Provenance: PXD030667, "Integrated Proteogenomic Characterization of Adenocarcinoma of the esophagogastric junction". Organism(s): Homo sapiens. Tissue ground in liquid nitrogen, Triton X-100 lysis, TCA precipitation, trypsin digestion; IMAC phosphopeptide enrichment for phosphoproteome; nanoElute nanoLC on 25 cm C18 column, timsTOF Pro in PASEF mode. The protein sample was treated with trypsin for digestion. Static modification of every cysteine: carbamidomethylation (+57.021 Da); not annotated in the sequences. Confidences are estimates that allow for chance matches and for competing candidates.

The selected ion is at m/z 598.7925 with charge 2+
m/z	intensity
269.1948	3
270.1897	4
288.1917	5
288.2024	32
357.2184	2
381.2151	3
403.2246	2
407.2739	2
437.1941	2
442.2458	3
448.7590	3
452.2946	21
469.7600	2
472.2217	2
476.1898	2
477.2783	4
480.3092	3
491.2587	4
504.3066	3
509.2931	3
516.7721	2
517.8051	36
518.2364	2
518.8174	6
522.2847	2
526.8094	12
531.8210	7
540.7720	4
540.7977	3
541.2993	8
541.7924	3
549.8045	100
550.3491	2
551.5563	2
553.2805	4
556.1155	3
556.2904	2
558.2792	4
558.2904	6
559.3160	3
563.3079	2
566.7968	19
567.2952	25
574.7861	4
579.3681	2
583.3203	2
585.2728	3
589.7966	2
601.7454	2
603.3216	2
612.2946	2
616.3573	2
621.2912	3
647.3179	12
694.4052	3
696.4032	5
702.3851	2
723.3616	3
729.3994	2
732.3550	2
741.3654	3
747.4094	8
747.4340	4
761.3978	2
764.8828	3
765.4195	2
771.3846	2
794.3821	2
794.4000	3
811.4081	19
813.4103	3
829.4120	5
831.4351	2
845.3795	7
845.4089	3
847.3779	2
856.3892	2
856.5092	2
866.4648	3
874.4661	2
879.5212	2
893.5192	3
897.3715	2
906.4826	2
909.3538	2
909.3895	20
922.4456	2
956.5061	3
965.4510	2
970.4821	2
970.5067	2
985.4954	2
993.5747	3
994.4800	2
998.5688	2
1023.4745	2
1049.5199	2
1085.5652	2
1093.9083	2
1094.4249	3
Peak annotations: 288.20 (y2 +IR) | 403.22 (y3 +D) | 270.19 (b2 +RL) | 437.19 (b3 +S[Phospho]) | 647.32 (b5 +LP) | 909.39 (b7 +M[Oxidation]D) | 583.32 (y5-CH4SO) | 696.40 (y6-CH4SO) | 829.41 (y7-H3PO4) | 1023.47 (y8-NH3) | 452.29 (b4-H3PO4) | 811.41 (b7-H3PO4) | 549.80 (precursor-H3PO4 2+) | 566.80 (precursor-CH4SO 2+) | 589.80 (precursor-H2O 2+) | 567.30 (precursor-CH4SO 2+ M+1)
Top candidate: RLS[Phospho]LPM[Oxidation]DIR
ID confidence: very high
PTMs: phosphorylation on S3 and oxidation on M6 | Calculated monoisotopic mass: 1195.5784 Da | Mass error: -6.7 ppm | Bonds covered: 5 of 8 | Protein: Cyclin-dependent kinase 18 (CDK18, Q07002) | Protein positions: 96-104 | Measured neutral mass: 1195.570 Da | Order taken from the database: R1-L2, L4-P5, I8-R9